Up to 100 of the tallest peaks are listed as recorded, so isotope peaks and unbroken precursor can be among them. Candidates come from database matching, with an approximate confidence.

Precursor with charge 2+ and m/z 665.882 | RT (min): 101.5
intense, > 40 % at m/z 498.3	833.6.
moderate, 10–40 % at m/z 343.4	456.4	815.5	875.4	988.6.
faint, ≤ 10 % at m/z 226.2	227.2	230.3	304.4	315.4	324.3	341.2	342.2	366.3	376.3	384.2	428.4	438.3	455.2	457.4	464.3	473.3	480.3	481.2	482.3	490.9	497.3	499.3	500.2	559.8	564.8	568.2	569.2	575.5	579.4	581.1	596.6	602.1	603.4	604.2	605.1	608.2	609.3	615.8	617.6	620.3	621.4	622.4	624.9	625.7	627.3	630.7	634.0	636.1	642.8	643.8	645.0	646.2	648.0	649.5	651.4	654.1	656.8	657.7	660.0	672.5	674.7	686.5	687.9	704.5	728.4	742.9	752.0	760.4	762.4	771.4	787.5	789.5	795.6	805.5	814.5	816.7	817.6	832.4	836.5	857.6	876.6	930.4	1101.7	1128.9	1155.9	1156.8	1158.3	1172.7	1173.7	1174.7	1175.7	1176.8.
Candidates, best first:
1. (+229.16)-LIFTEPPER - 99%
PTMs: a TMT 6/10/11-plex tag on the N-terminus
Elemental formula: C59[13C]4H100N13[15N]O17
Explained intensity: 75%
Backbone bonds with an ion: 6 of 8
Source protein: Tubulin gamma chain (PAPYR_7514, A0ABQ8UFI4)
Position in protein: 653-661
Order not shown by the fragments: P6-E8
Assignments: 315.4 a1 | 343.4 b1 | 438.3 b2-H2O | 456.4 b2 | 457.4 b2 M+1 | 480.3 y4-H2O | 481.2 y4-NH3 | 482.3 y4-NH3 M+1 | 498.3 y4 | 499.3 y4 M+1 | 603.4 b3 | 656.8 p-H2O++ | 686.5 b4-H2O | 704.5 b4 | 728.4 y6 | 805.5 a5 | 815.5 b5-H2O | 816.7 b5-H2O M+1 | 833.6 b5 | 875.4 y7 | 988.6 y8 | 1156.8 b8

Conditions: Material from Paratrimastix pyriformis was analysed. Sample details: material: cells; tmt channels: differential centrifugation subcellular fractions (LOPIT). Proteins were digested with trypsin. For these measurements the instrument was Orbitrap Fusion and fragmentation was done by CID. Expect fragment mass errors of up to 0.5 m/z.